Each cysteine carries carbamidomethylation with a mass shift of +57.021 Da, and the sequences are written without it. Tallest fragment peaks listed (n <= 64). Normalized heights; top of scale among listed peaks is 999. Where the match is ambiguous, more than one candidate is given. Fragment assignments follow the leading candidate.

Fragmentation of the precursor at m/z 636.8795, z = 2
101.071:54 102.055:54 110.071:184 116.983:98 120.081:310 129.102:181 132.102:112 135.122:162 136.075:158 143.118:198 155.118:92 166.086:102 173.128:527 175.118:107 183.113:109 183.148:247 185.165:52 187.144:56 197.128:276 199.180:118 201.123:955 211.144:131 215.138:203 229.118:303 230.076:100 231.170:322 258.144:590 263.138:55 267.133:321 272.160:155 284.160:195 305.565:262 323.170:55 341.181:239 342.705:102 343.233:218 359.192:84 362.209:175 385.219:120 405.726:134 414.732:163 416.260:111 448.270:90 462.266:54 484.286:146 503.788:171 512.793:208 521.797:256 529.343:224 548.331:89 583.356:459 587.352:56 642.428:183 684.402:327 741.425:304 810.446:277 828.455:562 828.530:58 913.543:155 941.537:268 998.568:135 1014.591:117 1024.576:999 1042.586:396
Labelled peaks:
ion	m/z
y1	132.102
y2	231.170
int(VTG)	258.144
b6^2	342.705
int(TGSL)	359.192
b7-H2O^2	362.209
b3	385.219
b8-H2O^2	405.726
b8^2	414.732
b9-H2O^2	462.266
b4	484.286
b10-H2O^2	512.793
b10^2	521.797
b5	583.356
b6	684.402
b7	741.425
b8-H2O	810.446
b8	828.455
a9	913.543
b9	941.537
a10	1014.591
b10-H2O	1024.576
b10	1042.586
Leading candidate: RLDVVTGSLTVL (almost certain, 99%)
Chemical formula: C56H101N15O18 | Calculated mass: 1271.7449 Da | Backbone bonds with an ion: 9 of 11 | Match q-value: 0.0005 | Source protein: EMILIN-1 (Emilin1, Q99K41) | Neutral mass: 1271.744 Da | Specificity: one end was not made by the enzyme | Stretches of unproven order: R1-D3

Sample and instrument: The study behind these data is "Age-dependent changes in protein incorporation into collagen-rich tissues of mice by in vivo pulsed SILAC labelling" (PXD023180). Organism(s): Mus musculus. Conditions of this sample: treatment: pulsed SILAC heavy lysine diet. Protease: trypsin. The fragments were produced by HCD.